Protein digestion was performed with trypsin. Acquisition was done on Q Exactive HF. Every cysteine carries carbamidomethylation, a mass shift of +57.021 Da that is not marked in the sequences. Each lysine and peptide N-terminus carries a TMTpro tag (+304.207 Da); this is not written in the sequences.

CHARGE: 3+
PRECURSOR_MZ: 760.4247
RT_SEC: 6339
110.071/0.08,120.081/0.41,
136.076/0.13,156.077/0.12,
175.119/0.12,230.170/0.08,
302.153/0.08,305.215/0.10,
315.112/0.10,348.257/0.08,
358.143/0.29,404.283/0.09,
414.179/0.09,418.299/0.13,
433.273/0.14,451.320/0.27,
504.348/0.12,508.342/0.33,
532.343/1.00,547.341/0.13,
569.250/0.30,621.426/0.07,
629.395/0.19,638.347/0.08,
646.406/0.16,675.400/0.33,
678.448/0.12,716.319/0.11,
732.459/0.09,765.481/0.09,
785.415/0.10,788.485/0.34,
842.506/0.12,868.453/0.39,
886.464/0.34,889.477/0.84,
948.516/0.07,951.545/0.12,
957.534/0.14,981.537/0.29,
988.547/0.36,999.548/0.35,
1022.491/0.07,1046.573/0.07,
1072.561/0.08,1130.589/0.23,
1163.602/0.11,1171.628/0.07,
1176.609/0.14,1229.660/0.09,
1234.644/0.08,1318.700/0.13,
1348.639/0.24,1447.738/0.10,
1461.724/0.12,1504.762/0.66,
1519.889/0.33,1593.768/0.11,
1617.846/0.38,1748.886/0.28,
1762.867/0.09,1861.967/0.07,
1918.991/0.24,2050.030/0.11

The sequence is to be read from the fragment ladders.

At charge 3+, a precursor m/z of 760.4247 gives a neutral mass of 2278.252 Da.

y-ion ladder, read starting at the C-terminus, from H2O plus a proton (19.018):
y1 451.320: +432.302 = K(+304.21)
y2 508.342: +57.022 = G
y3 621.426: +113.084 = L/I
y4 678.448: +57.022 = G
y5 765.481: +87.033 = S
y(n) 951.545: +186.064 = a mass that would fit W, or A + D, or E + G
Difference between MH+ and the last y ion: 1327.71 = an unassigned stretch

The b ladder begins at 1.007 (a proton) and is read from the N-terminus:
b(n) 638.347: +637.340 = a mass that would fit F + W, or M(+15.99) + W, after taking off the terminal +304.21
b(n) 785.415: +147.068 = F
b(n) 886.464: +101.049 = T
b(n) 999.548: +113.084 = L/I
b(n) 1130.589: +131.041 = M
b(n) 1229.660: +99.071 = V

Across the two ladders, b 1229.660 to the complement of y 951.545: 99.06 = V

What the steps support is <gap 637.340>FTLMVV<gap 186.064>SGLGK; they leave the rest open. Leu and Ile weigh the same, so both are written L.

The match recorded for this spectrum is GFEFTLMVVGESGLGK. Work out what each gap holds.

(+304.21)-GFE weighs 637.340, for the gap of 637.340.
GE weighs 186.064, for the gap of 186.064.
The peptide's calculated mass is 2278.253 Da.

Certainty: confident
Peak identities: 120.081 is imm(F), 305.215 is whole tag, 451.320 is y1, 508.342 is y2, 621.426 is y3, 638.347 is b3, 678.448 is y4, 765.481 is y5, 785.415 is b4, 868.453 is b5-H2O, 886.464 is b5, 951.545 is y7, 981.537 is b6-H2O, 999.548 is b6, 1130.589 is b7, 1229.660 is b8